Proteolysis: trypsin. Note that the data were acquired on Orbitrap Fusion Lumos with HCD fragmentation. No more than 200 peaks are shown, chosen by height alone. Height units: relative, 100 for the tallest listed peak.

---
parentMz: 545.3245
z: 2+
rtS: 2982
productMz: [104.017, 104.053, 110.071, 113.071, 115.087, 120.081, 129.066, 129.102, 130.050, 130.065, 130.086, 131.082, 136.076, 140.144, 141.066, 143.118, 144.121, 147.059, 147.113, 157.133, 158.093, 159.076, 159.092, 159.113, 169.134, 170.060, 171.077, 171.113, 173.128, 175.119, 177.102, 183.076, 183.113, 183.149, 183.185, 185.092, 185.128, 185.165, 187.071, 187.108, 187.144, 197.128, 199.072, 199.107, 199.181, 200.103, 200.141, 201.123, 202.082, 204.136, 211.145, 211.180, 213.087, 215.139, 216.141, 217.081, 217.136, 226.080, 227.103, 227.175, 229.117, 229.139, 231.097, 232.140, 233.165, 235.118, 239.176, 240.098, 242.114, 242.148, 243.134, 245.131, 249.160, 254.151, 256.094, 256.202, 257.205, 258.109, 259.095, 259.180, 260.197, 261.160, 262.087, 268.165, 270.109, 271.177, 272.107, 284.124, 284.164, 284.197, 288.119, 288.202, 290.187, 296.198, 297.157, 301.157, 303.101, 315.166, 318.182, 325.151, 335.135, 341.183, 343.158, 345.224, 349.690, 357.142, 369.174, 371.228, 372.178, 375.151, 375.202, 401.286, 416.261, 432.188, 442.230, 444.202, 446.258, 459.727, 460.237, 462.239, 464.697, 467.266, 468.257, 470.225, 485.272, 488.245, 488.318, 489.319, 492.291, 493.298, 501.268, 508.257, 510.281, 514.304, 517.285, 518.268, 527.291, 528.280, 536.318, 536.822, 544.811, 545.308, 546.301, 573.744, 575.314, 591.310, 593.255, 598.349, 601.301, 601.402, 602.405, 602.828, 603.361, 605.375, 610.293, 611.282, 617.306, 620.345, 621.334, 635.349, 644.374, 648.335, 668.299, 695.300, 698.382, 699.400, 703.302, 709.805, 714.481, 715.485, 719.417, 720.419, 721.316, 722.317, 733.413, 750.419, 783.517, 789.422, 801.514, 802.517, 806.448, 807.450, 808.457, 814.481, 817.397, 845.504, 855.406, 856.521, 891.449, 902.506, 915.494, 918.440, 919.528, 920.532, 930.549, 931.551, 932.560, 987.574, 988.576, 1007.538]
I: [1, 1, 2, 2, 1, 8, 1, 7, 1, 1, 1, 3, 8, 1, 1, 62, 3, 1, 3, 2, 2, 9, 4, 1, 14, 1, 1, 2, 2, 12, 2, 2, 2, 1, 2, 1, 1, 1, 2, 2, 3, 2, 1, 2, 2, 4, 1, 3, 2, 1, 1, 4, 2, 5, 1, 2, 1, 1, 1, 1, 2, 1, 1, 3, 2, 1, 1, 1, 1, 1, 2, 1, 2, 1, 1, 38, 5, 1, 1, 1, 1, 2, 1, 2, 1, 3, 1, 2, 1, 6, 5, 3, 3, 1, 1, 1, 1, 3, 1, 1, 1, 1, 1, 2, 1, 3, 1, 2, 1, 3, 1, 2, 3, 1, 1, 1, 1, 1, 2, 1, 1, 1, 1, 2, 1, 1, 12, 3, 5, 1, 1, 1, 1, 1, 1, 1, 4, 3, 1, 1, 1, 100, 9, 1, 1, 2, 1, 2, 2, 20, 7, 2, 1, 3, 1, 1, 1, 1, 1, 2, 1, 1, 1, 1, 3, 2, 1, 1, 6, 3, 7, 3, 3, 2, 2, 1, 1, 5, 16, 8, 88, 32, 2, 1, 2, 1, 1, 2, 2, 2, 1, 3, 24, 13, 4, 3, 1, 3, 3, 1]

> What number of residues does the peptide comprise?
Length: 9 residues.

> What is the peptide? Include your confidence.
(+57.02)-IISNLFLGR (confidence 0.85)

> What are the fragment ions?
ion	m/z
imm(F)	120.081
a1	143.118
a1 M+1	144.121
y1-NH3	158.093
b1	171.113
internal-IS-CO	173.128
y1	175.119
internal-IS-H2O	183.113
internal-IS	201.123
internal-SN	202.082
y2	232.140
internal-LF-CO	233.165
a2	256.202
a2 M+1	257.205
internal-LF	261.160
b2	284.197
internal-ISN-H2O	297.157
internal-ISN	315.166
internal-FLG	318.182
y3	345.224
b3	371.228
internal-NLF	375.202
b4-H2O	467.266
b4	485.272
y4	492.291
y4 M+1	493.298
precursor-H2O++	536.318
precursor-H2O++ M+1	536.822
b5	598.349
y5	605.375
y6	719.417
y6 M+1	720.419
y7-NH3	789.422
y7	806.448
y7 M+1	807.450
y7 M+2	808.457
y8-NH3	902.506
y8	919.528
y8 M+1	920.532

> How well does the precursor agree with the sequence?
The calculated m/z is 545.3244, so the error is +0.2 ppm.

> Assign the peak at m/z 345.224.
At m/z 345.224: y3, corresponding to the last 3 residues (LGR), charge 1+.

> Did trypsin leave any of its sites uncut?
The peptide contains none.